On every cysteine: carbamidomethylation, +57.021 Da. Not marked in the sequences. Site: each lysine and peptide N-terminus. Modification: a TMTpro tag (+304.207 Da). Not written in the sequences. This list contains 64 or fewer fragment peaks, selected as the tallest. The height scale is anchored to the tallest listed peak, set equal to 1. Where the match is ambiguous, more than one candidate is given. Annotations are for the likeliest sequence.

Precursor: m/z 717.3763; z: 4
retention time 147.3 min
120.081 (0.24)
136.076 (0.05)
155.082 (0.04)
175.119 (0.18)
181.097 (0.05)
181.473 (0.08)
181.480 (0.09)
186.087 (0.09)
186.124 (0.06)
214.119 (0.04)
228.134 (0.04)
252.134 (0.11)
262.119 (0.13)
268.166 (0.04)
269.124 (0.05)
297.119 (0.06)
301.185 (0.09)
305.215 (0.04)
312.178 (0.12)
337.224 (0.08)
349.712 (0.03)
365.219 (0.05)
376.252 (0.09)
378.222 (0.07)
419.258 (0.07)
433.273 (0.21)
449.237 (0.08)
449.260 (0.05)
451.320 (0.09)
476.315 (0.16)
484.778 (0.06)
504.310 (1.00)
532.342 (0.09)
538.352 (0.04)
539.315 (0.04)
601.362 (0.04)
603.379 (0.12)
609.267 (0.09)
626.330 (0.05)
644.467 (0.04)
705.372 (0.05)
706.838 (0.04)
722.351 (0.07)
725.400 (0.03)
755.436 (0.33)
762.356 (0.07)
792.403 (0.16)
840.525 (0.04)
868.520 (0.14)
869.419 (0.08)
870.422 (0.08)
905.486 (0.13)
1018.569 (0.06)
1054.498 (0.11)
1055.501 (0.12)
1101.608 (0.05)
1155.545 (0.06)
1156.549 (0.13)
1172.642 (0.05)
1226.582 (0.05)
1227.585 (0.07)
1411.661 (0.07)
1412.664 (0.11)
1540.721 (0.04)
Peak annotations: 175.119: y1 +R; 312.178: y2 +H; 449.237: y3 +H; 609.267: y4 +C; 722.351: y5 +L; 869.419: y6 +F; 1054.498: y8 +GQ; 1155.545: y9 +T; 1226.582: y10 +A; 1411.661: y13 +GGA; 376.252: b1 +A; 433.273: b2 +G; 504.310: b3 +A; 601.362: b4 +P; 755.436: b6 +PG; 868.520: b7 +L; 476.315: a3; 840.525: a7; 155.082: int(PG); 186.087: int(QG); 186.124: int(NV-CO); 214.119: int(NV); 228.134: int(VQ); 252.134: int(PPG); 262.119: int(FN); 268.166: int(PGL); 365.219: int(PPGL); 626.330: int(PPGLFN); 120.081: Imm-F; 305.215: whole tag; 870.422: y6 isotope; 1055.501: y8 isotope; 1227.585: y10 isotope; 1412.664: y13 isotope
Best candidate: AGAPPGLFNVVQGGAATGQFLCHHR [very strong]
Modifications: only the fixed ones; Calculated mass: 2865.4781 Da; Intensity explained: 67%; Backbone bonds with an ion: 16 of 24; Source protein: 4-trimethylaminobutyraldehyde dehydrogenase (Aldh9a1, Q9JLJ2); Protein positions: 199-223; Protein's organism: Mus musculus; Observed mass: 2865.476 Da

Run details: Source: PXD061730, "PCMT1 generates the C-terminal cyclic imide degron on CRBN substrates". The study's record names Homo sapiens and Mus musculus. The sample: run type: fraction series; material: hippocampus; tmt channels: wild type and Crbn knockout mice (4 each); fraction: 10. The protease used was trypsin. Instrument: Orbitrap Eclipse (fragmentation by HCD).